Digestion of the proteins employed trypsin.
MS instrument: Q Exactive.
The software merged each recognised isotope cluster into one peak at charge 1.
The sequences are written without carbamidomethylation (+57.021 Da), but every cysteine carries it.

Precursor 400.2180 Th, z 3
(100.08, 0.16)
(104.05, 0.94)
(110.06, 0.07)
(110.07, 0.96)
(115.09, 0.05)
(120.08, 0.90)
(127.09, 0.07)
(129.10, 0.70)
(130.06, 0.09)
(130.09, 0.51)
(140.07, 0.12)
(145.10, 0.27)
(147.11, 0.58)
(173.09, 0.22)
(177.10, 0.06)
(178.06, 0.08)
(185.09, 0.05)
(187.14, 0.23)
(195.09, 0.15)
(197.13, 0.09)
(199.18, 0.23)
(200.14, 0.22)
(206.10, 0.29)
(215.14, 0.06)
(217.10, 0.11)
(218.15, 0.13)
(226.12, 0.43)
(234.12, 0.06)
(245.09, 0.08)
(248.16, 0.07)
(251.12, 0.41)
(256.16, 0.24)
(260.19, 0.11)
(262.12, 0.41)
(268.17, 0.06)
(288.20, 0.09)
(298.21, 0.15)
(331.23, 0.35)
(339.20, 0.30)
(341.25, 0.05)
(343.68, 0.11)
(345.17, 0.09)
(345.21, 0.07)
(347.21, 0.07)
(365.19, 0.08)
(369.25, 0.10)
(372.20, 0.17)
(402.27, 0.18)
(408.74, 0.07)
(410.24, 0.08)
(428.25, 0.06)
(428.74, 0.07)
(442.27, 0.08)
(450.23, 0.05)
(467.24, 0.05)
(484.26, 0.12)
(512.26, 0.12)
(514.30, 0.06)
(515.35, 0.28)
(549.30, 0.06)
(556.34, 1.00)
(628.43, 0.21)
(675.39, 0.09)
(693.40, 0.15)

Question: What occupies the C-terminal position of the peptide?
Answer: Lysine [K].

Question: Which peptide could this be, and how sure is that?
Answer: MFNLHPQLAK
Reliability: firm

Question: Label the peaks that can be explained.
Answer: 104.05 (imm(M)), 110.07 (imm(H)), 120.08 (imm(F)), 129.10 (y1-H2O), 130.09 (y1-NH3), 147.11 (y1), 200.14 (y2-H2O), 218.15 (y2), 226.12 (internal PQ), 234.12 (internal FN-CO), 251.12 (a2), 262.12 (internal FN), 331.23 (y3), 339.20 (internal PQL), 347.21 (y6++), 365.19 (internal NLH), 442.27 (y4-NH3), 512.26 (internal FNLH), 556.34 (y5), 693.40 (y6)

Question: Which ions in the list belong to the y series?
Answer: y1, y2, y3, y5 and y6.

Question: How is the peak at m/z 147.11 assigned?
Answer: The annotation at m/z 147.11 is y1, which stands for the last residue (K), charge 1+.